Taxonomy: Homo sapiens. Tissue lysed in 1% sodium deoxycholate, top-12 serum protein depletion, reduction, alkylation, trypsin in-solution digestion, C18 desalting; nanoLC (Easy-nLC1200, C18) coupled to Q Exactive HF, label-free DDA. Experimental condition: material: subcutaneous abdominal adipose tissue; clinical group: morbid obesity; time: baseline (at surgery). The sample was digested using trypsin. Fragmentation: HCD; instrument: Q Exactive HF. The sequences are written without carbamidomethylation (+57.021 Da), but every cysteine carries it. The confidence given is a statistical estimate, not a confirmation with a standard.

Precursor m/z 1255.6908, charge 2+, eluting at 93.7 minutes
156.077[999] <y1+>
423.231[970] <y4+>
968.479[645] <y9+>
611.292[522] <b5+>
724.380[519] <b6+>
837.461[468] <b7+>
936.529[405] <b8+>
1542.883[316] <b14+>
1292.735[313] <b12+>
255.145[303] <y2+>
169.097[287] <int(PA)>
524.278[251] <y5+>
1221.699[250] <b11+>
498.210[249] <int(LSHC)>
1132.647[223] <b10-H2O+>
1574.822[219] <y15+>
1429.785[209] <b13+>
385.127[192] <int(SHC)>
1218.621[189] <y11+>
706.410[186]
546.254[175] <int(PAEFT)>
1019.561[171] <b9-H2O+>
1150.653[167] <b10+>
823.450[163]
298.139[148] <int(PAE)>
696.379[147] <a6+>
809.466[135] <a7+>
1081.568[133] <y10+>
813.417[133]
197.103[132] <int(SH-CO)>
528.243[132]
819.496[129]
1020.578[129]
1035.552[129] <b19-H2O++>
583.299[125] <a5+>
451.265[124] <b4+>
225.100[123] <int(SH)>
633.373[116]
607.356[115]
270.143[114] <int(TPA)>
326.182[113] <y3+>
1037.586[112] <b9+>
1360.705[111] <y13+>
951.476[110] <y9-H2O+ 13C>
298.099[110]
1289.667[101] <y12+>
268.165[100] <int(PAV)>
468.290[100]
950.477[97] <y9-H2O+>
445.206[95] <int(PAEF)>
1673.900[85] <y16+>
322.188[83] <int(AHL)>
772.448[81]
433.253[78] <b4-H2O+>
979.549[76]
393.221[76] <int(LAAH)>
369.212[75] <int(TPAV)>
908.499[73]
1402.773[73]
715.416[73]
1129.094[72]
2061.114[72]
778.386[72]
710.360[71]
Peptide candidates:
- LLSHCLLVTLAAHLPAEFTPAVH: 90%
Calculated monoisotopic mass: 2509.3515 Da
Error: +6.2 ppm
Matched intensity: 84%
Neutral mass: 2509.367 Da
Residues the ladder does not order: L1-H4, P15-F18